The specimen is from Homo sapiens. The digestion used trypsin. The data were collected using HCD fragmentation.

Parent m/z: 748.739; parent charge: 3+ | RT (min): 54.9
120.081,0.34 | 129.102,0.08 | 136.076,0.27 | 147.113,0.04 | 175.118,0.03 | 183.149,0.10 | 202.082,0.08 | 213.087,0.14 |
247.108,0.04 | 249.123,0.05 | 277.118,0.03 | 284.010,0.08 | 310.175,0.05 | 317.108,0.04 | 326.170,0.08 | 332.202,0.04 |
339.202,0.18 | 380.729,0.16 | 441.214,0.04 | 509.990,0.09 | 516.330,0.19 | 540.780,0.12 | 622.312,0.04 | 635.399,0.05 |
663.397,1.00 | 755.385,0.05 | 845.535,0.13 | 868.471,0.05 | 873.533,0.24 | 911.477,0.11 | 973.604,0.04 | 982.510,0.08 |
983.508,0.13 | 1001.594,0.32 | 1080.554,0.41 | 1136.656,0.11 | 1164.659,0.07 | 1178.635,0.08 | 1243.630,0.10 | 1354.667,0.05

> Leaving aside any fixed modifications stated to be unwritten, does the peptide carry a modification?
No.

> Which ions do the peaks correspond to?
147.113 [y1] | 310.175 [y2] | 441.214 [y3] | 755.385 [y5] | 868.471 [y6] | 983.508 [y7] | 1080.554 [y8] | 540.780 [y8 2+] | 1243.630 [y9] | 622.312 [y9 2+] | 516.330 [b4] | 663.397 [b5] | 332.202 [b5 2+] | 380.729 [b6 2+] | 873.533 [b7] | 1001.594 [b8] | 1164.659 [b9] | 129.102 [y1-H2O] | 635.399 [a5] | 845.535 [a7] | 973.604 [a8] | 1136.656 [a9] | 213.087 [PD internal] | 326.170 [PDI internal] | 339.202 [PIQ internal] | 120.081 [Imm-F] | 136.076 [Imm-Y]

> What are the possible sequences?
RFVIFPIQYPDIWKMYK, probability 99%

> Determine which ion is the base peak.
Ion: b5. m/z: 663.397. Corresponds to the first 5 residues (RFVIF), charge 1+.